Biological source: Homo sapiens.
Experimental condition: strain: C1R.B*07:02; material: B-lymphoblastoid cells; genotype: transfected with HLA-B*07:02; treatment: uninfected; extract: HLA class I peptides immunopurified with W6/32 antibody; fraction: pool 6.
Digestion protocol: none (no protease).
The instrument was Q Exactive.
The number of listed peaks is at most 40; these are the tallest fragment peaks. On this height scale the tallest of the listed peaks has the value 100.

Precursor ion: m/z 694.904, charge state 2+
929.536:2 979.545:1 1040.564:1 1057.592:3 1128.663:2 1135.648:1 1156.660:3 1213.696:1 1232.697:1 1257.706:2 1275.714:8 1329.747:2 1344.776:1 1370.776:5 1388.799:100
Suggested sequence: RPRPPPVEQVTL
Chance of being right: 90%
Theoretical neutral mass: 1387.7936 Da
Explained intensity: 88%
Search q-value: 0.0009
Fragment ions: y9+ at 979.545; y10+ +R at 1135.648; y11+ +P at 1232.697; b8+ at 929.536; b9+ +Q at 1057.592; b10+ +V at 1156.660; b11+ +T at 1257.706; b9-NH3+ at 1040.564; a10+ at 1128.663; parent+ at 1388.799